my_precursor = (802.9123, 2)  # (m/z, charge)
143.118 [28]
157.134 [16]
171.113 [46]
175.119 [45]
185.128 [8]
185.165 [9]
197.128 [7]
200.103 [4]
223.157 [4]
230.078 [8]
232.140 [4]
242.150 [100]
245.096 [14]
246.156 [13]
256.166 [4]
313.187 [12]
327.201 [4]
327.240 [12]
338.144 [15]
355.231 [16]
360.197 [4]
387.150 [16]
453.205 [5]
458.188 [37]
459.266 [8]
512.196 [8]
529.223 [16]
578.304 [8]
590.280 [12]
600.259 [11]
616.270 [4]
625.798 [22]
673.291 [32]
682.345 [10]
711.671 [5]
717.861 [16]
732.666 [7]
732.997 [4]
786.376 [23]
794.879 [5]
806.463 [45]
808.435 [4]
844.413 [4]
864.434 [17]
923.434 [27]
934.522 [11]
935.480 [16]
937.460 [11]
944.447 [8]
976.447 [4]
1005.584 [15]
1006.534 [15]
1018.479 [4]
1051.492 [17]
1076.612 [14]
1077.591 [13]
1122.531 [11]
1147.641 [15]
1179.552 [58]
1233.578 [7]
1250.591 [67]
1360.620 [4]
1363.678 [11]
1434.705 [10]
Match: AVAIAGAQHIGYYDR (confidence 99%)
Calculated mass: 1603.8107 Da
Intensity explained: 60%
Cleavages seen: 12 of 14
Protein: Uncharacterized protein (FRAAL2323, Q0RNB7)
Stretches of unproven order: A1-V2, Y13-D14
Fragment matches: b3 = 242.150 | y11 = 1250.591 | y10 = 1179.552 | b2 = 171.113 | y1 = 175.119 | y5 = 673.291 | a2 = 143.118 | y7 = 923.434 | y6 = 786.376 | y11²⁺ = 625.798 | y8 = 1051.492 | y13²⁺ = 717.861 | b4 = 355.231 | int AI-CO = 157.134 | a4 = 327.240 | int AIAG = 313.187 | y10²⁺ = 590.280 | y9 = 1122.531 | y12 = 1363.678 | y13 = 1434.705 | y12²⁺ = 682.345 | int AI = 185.128 | y3 = 453.205 | int AQ = 200.103 | int AIA = 256.166 | y4 = 616.270

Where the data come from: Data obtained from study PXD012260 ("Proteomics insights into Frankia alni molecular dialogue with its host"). The sample was prepared from Frankia alni ACN14a. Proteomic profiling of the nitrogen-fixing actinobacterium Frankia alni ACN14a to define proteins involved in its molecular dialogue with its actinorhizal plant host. Sample details: strain: ACN14a. Peptides were generated by digestion with trypsin. The measurements were made on Q Exactive.